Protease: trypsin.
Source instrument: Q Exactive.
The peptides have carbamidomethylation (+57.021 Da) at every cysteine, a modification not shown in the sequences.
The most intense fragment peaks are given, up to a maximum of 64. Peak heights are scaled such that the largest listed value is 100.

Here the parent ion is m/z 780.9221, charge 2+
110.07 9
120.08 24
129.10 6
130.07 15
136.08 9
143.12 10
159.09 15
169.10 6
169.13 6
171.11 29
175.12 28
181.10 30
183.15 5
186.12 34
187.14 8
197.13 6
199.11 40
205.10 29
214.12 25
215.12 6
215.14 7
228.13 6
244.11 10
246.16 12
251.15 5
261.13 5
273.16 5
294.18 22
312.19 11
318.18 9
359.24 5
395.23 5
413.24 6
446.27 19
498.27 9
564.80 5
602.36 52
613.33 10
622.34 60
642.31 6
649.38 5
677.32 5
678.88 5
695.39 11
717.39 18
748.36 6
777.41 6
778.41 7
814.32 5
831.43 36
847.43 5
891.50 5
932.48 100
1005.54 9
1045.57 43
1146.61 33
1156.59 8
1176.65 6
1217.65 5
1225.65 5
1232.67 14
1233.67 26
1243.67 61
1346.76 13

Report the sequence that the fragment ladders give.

The precursor m/z of 780.9221 at charge 2+ translates to a neutral mass of 1559.830 Da.

y ladder, read from the C-terminal end, beginning with water plus a proton (19.018):
y1 175.12: +156.10 = R
y2 246.16: +71.04 = A
y3 359.24: +113.08 = L/I
y4 446.27: +87.03 = S
y 602.36: +156.09 = a gap, perhaps R, or G + V
y 717.39: +115.03 = D
y 831.43: +114.04 = N
y 932.48: +101.05 = T
y 1045.57: +113.09 = L/I
y 1146.61: +101.04 = T
y 1243.67: +97.06 = P
The gap from the last y ion to the whole peptide (MH+) is 317.17, which corresponds to a gap of unknown composition

b ladder, starting at 1.007 for a proton, read from the N-terminus:
b2 205.10: +204.09 = a gap, perhaps F + G
b3 318.18: +113.08 = L/I

From these steps alone: <gap 204.09>LPTLTND<gap 156.09>SLAR. L is written for L/I.

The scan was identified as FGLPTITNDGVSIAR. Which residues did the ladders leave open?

204.09 = FG (calculated 204.090)
156.09 = GV (calculated 156.090)
Whole peptide: calculated 1559.831 Da, measured 1559.830.

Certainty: 99%
Fragment matches:
y1 +R: 175.12
y2 +A: 246.16
y3 +I: 359.24
y4 +S: 446.27
y6 +GV: 602.36
y7 +D: 717.39
y8 +N: 831.43
y9 +T: 932.48
y10 +I: 1045.57
y11 +T: 1146.61
y12 +P: 1243.67
y12++: 622.34
y13++ +L: 678.88
b2 +FG: 205.10
b3 +L: 318.18
y11-H2O++: 564.80
y12-H2O: 1225.65
y12-H2O++: 613.33
b5-H2O: 498.27
int. GL-CO: 143.12
int. GL: 171.11
int. PT-H2O: 181.10
int. PT: 199.11
int. LPT-H2O: 294.18
int. LPT: 312.19
int. PTIT: 413.24
int. PTITND: 642.31
Imm-F: 120.08